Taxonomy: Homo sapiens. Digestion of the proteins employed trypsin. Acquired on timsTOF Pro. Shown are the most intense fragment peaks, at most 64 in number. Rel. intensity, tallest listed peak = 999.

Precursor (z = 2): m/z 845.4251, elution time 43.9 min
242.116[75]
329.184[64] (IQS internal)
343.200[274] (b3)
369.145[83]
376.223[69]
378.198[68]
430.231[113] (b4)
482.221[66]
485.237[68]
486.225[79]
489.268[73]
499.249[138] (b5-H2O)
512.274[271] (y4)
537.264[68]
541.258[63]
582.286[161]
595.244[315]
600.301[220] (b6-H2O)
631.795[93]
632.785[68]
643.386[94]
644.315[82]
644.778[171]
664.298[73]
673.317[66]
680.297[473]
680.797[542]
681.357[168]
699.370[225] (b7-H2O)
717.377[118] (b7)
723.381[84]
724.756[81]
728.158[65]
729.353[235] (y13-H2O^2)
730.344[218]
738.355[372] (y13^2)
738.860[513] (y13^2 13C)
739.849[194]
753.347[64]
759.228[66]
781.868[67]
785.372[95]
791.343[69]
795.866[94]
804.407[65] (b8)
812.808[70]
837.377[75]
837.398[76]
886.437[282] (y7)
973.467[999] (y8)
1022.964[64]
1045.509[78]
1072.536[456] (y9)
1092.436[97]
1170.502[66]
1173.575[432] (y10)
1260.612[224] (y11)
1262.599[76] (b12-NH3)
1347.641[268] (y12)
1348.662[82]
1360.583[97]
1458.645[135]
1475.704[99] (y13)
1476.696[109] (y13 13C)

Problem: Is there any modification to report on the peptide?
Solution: Yes, the peptide has propionamide on C10.

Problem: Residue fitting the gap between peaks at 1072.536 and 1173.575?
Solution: The difference is 101.039, which corresponds to threonine (T), residue mass 101.048.

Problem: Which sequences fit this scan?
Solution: TIQSSTVSSC(+71.04)ITTYK 99%

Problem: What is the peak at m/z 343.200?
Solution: That's b3 at m/z 343.200, in other words the first 3 residues (TIQ), charge 1+.